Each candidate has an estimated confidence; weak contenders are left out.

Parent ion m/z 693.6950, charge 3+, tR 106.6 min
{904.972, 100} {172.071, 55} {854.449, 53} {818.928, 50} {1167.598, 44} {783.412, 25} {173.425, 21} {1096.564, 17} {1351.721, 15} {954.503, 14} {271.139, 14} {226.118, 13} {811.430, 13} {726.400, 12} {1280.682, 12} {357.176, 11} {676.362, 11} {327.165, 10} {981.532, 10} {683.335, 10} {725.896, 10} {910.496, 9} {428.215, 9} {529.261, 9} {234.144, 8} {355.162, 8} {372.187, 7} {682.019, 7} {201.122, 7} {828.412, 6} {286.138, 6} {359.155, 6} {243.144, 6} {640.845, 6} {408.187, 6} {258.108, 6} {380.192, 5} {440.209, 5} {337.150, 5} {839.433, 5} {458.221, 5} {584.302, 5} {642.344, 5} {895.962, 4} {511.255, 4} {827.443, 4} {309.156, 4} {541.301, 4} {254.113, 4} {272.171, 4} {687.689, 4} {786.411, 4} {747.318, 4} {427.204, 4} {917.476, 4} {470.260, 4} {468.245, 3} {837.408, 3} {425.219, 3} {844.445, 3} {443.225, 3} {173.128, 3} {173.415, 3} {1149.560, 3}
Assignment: GNVTAADVAIADAVKNTSFSK, almost certain
PTMs: none
Elemental formula: C89H147N25O32
Calculated mass: 2078.0644 Da
Intensity explained: 78%
Bond coverage: 16 of 20
Protein's organism: Enterocloster citroniae
Neutral mass: 2078.063 Da
Residues the ladder does not order: G1-N2, N16-T17, S18-F19, S20-K21
Peak labels:
{904.972, 100}[y18^2] {172.071, 55}[b2] {854.449, 53}[y17^2] {818.928, 50}[y16^2] {1167.598, 44}[y11] {783.412, 25}[y15^2] {173.425, 21}[?] {1096.564, 17}[y10] {1351.721, 15}[y13] {954.503, 14}[y19^2] {271.139, 14}[b3] {226.118, 13}[?] {811.430, 13}[y7] {726.400, 12}[y14^2+i] {1280.682, 12}[y12] {357.176, 11}[internal AADV] {676.362, 11}[y13^2] {327.165, 10}[?] {981.532, 10}[y9] {683.335, 10}[y6] {725.896, 10}[y14^2] {910.496, 9}[y8] {428.215, 9}[?] {529.261, 9}[?] {234.144, 8}[y2] {355.162, 8}[b4-17] {372.187, 7}[b4] {682.019, 7}[?] {201.122, 7}[internal VT] {828.412, 6}[?] {286.138, 6}[internal ADV] {359.155, 6}[internal TAAD] {243.144, 6}[a3] {640.845, 6}[y12^2] {408.187, 6}[?] {258.108, 6}[internal AAD] {380.192, 5}[?] {440.209, 5}[?] {337.150, 5}[?] {839.433, 5}[?] {458.221, 5}[?] {584.302, 5}[y11^2] {642.344, 5}[?] {895.962, 4}[y18-18^2] {511.255, 4}[?] {827.443, 4}[?] {309.156, 4}[?] {541.301, 4}[?] {254.113, 4}[b3-17] {272.171, 4}[?] {687.689, 4}[prec-18^3] {786.411, 4}[?] {747.318, 4}[?] {427.204, 4}[?] {917.476, 4}[?] {470.260, 4}[?] {468.245, 3}[y4] {837.408, 3}[?] {425.219, 3}[b5-18] {844.445, 3}[?] {443.225, 3}[b5] {173.128, 3}[internal VT-28] {173.415, 3}[?] {1149.560, 3}[?]

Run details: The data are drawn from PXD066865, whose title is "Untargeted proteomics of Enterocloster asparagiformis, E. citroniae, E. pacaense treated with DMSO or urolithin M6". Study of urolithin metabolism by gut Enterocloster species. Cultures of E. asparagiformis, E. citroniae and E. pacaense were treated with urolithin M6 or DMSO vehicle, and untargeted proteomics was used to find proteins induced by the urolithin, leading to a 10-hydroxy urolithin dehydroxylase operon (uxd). Experimental condition: material: cell lysate; treatment: vehicle (DMSO); time: 4 h. Digestion: trypsin. Measured on Orbitrap Fusion.